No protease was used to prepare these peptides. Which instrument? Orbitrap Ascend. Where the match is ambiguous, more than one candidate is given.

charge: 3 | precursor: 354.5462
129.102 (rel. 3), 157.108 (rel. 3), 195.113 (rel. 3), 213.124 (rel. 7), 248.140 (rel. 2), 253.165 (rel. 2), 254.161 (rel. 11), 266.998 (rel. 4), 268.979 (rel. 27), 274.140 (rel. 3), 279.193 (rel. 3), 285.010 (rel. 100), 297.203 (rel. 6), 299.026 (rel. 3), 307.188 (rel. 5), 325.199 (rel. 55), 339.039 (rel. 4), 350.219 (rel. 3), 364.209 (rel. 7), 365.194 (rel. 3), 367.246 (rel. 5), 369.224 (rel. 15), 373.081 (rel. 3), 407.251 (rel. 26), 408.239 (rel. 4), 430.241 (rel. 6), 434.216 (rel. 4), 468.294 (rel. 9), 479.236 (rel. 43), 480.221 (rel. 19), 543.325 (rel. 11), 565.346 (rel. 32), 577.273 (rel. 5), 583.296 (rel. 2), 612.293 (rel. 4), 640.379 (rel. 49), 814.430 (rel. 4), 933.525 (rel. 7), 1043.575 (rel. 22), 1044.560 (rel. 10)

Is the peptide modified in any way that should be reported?
The answer is no.

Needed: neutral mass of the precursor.
1060.617 Da, the result of (m/z minus 1.00728) times 3.

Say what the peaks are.
274.140 (y3 +PSA) | 430.241 (y4 +R) | 543.325 (y5 +L) | 640.379 (y6 +P) | 254.161 (b2 +RP) | 325.199 (b3 +A) | 307.188 (b3-H2O) | 297.203 (a3) | 367.246 (internal PLR)

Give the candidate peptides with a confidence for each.
RPAPPLRPSA [very high, 99%]

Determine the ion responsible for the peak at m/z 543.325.
You are looking at y5 at m/z 543.325, which corresponds to the last 5 residues (LRPSA), charge 1+.

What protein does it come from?
Rho guanine nucleotide exchange factor 7 (ARHGEF7, Q14155), residues 656 to 665 (not unique: other genes encoding it, 1).